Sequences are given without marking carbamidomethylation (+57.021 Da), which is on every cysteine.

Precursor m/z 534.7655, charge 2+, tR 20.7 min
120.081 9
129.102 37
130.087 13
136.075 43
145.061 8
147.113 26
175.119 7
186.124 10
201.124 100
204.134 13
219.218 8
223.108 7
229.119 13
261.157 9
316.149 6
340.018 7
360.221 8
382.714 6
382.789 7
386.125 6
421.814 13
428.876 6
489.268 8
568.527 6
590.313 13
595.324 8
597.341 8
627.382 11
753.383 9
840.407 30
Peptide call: DLSYTEGVGK
Match probability: 0.99
Runners-up: none close
Modified residues: none | Elemental formula: C46H73N11O18 | Calculated mass: 1067.5135 Da | Mass error: +2.8 ppm | Explained intensity: 72% | Cleavages seen: 7 of 9 | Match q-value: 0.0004 | Neutral mass: 1067.516 Da | Stretches of unproven order: D1-L2, G7-V8
Peaks accounted for: 129.102 is y1-18, 130.087 is y1-17, 136.075 is immonium Y, 147.113 is y1, 186.124 is y2-18, 201.124 is a2, 204.134 is y2, 229.119 is b2, 316.149 is b3, 360.221 is y4, 489.268 is y5, 590.313 is y6, 753.383 is y7, 840.407 is y8

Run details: Sample details: organism: Plasmodium falciparum; strain: NF54; extract: streptavidin pull-down of biotinylated proteins; method: nanoLC-MS/MS Orbitrap Exploris 480 DDA positive mode. Digestion of the proteins employed trypsin. Which fragmentation method? HCD.